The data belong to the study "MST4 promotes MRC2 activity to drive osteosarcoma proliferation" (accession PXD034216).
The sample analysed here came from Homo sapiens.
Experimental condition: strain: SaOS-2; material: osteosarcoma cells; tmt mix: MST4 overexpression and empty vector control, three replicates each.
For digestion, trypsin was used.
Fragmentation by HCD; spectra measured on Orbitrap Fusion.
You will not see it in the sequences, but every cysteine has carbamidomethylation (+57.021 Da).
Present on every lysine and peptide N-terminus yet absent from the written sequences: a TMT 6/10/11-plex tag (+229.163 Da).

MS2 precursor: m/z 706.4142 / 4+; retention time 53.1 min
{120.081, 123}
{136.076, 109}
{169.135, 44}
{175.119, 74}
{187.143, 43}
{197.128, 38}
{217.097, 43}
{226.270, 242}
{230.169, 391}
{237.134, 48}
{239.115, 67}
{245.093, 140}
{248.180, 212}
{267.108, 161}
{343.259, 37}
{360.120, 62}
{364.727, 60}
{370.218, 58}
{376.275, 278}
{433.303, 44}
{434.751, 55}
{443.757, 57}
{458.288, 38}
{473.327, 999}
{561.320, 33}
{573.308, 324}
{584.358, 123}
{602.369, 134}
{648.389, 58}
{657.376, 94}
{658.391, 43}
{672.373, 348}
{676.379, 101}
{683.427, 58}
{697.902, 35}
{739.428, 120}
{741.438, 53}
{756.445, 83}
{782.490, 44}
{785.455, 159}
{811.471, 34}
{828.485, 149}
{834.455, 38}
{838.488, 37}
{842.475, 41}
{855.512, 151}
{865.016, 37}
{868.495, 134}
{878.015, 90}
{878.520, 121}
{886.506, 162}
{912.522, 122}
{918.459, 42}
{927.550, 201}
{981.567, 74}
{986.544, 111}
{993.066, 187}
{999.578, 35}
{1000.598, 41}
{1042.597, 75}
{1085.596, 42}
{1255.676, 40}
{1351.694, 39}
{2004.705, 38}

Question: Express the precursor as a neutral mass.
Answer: The m/z less the proton mass (1.00728), all multiplied by 4, is 2821.628 Da.

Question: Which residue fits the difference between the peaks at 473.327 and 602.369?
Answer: The peaks are 129.042 apart, matching glutamate (E) with residue mass 129.043.

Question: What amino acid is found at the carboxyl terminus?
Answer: The residue is lysine (K).

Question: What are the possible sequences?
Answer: DLDVITIPSKDVVMVHEPK
Probability: 99%
Next best: none found

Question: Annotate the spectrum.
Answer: {"473.327": "y2+", "230.169": "cleaved tag", "672.373": "b4+", "573.308": "b3+", "376.275": "y1+", "927.550": "b13++", "993.066": "b14++", "886.506": "b6+", "267.108": "int. HE", "785.455": "b5+", "855.512": "int. PSKDVV", "828.485": "b11++", "868.495": "b6-H2O+", "602.369": "y3+", "584.358": "y3-H2O+", "912.522": "y12++", "878.520": "b12++ isotope", "739.428": "y4+", "657.376": "int. PSKD", "878.015": "b12++", "756.445": "int. PSKDV", "1042.597": "b15++", "239.115": "int. HE-CO", "370.218": "y4++", "237.134": "int. VH", "838.488": "y5+", "811.471": "y10-H2O++"}